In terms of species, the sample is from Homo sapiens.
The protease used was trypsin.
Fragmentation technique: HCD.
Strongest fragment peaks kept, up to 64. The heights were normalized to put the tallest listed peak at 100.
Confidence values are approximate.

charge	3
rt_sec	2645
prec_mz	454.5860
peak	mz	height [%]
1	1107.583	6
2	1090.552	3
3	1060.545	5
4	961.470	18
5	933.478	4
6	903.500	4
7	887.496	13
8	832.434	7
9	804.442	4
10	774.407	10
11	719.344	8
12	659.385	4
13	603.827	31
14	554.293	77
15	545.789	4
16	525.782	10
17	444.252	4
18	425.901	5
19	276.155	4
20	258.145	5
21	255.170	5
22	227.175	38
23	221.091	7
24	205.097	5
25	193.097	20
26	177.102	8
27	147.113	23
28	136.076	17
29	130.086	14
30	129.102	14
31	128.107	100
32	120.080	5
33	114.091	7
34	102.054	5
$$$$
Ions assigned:
128.107  a1
554.293  y9(2+)
227.175  a2
603.827  y10(2+)
147.113  y1
193.097  GY-CO internal
136.076  immonium Y
129.102  y1-H2O
130.086  y1-NH3
887.496  y7
774.407  y6
525.782  y8(2+)
221.091  GY internal
1107.583  y9
258.145  y2-H2O
102.054  immonium E
255.170  b2
276.155  y2
444.252  y7(2+)
659.385  y5
1090.552  y9-NH3
Rank 1: (+42.01)-LVGYLDRNLEK
Probability: 0.99
Mass error: +0.8 ppm | Neutral mass: 1360.736 Da | Stretches of unproven order: R7-L9